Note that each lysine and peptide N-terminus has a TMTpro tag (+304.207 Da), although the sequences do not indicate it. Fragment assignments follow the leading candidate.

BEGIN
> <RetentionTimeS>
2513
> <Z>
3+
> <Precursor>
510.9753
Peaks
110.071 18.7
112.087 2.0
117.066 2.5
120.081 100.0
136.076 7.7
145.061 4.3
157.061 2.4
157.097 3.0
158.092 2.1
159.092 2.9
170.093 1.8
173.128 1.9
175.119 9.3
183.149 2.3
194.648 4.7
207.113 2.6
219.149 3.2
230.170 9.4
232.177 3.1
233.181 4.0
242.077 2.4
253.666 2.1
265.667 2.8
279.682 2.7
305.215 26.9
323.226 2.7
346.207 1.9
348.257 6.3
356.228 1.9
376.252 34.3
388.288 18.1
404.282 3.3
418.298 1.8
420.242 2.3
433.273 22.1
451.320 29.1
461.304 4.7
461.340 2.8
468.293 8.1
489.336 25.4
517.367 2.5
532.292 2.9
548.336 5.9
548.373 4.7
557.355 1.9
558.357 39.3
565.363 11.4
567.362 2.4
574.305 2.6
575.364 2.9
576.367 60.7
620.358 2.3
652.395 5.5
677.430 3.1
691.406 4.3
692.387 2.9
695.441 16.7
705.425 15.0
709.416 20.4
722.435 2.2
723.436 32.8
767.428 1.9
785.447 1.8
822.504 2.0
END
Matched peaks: 451.320 y1, 565.363 y2, 652.395 y3, 709.416 y4, 376.252 b1, 489.336 b2, 576.367 b3, 723.436 b4, 822.504 b5, 548.336 y2-NH3, 691.406 y4-H2O, 692.387 y4-NH3, 346.207 y4-H2O++, 558.357 b3-H2O, 705.425 b4-H2O, 348.257 a1, 461.340 a2, 548.373 a3, 695.441 a4, 117.066 internal-GS-CO, 145.061 internal-GS, 157.097 internal-VG, 120.081 immonium F, 305.215 tag ion
Sequence: AISFVGSNK
How sure: 99%
Chemical formula: C57[13C]14H117N13[15N]4O19; Theoretical neutral mass: 1529.9063 Da; Precursor error: -1.4 ppm; Share of listed intensity explained: 72%; Cleavages seen: 8 of 8; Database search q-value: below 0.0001; Organism: Homo sapiens; Precursor neutral mass: 1529.904 Da; Residues whose order the peaks leave open: none

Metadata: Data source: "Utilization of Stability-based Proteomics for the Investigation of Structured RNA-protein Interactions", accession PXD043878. Taxon: Homo sapiens. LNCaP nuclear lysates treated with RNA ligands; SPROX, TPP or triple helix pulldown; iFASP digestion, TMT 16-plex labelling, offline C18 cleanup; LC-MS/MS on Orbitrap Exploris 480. Sample details: strain: LNCaP; material: nuclear lysate. Cleaved with trypsin. Acquisition details: instrument Orbitrap Exploris 480, fragmentation HCD.